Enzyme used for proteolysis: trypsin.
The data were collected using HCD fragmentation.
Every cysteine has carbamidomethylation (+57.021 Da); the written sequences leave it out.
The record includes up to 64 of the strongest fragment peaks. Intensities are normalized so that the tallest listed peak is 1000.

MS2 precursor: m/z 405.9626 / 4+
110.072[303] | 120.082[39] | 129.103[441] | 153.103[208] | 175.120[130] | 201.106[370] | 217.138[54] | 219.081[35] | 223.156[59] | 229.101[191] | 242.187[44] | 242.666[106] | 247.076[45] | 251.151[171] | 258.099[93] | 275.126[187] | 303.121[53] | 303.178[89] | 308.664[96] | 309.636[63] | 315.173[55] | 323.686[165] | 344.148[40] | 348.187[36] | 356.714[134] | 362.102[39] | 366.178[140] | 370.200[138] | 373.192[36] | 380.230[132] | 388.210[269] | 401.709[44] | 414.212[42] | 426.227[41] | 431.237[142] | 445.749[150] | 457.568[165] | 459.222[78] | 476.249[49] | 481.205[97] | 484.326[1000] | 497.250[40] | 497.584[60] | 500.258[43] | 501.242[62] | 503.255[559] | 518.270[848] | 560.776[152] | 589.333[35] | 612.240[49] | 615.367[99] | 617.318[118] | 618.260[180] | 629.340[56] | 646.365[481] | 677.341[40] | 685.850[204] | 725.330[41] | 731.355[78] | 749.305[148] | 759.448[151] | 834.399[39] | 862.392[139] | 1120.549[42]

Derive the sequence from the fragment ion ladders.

Precursor m/z 405.9626 at 4+ works out to 1619.821 Da neutral mass.

y ladder as read from the C-terminus, with water plus a proton (19.018) as the base:
y1 175.120: +156.102 = R
y2 303.178: +128.058 = Q
y3 431.237: +128.059 = Q
y4 518.270: +87.033 = S
y5 646.365: +128.095 = K
y6 759.448: +113.083 = L/I
y(n) 1120.549: +361.101 = an unassigned stretch
From the last y ion to the intact peptide (MH+): 500.28 = an unassigned stretch

b series read N-terminus first; origin at a proton (1.007):
b2 251.151: +250.144 = a gap that could be H + L/I
b3 388.210: +137.059 = H
b(n) 731.355: +343.145 = an unassigned stretch
b(n) 862.392: +131.037 = M

Given the precursor mass, the b ion at 388.210 and the y ion at 1120.549 break bonds that are 113.08 apart: L/I
Given the precursor mass, the b ion at 731.355 and the y ion at 1120.549 break bonds that are 230.07 apart: a gap consistent with D + D

The steps fix (250.144 Da)HL(230.07 Da)MLKSQQR, where a mass stands for residues that they leave open. L is written for L/I.

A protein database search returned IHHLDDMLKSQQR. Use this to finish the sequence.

- IH: calculated 250.143, observed 250.144
- DD: calculated 230.054, observed 230.07
The peptide's calculated mass is 1619.820 Da.

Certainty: 99%
Fragment annotation:
110.072  Imm-H
175.120  y1
219.081  internal DM-28
223.156  a2
242.187  internal LK
247.076  internal DM
251.151  b2
275.126  internal HH
303.178  y2
308.664  b5^2
315.173  y5-17^2
323.686  y5^2
344.148  internal LDD
362.102  internal DDM
366.178  b6^2
370.200  b3-18
380.230  y6^2
388.210  b3
401.709  p-17^4
414.212  y3-17
431.237  y3
445.749  y7^2
457.568  y11^3
481.205  internal HLDD
500.258  y4-18
501.242  y4-17
518.270  y4
560.776  y9^2
617.318  y10^2
629.340  y5-17
646.365  y5
677.341  y11-17^2
685.850  y11^2
731.355  b6
759.448  y6
834.399  a7
862.392  b7
1120.549  y9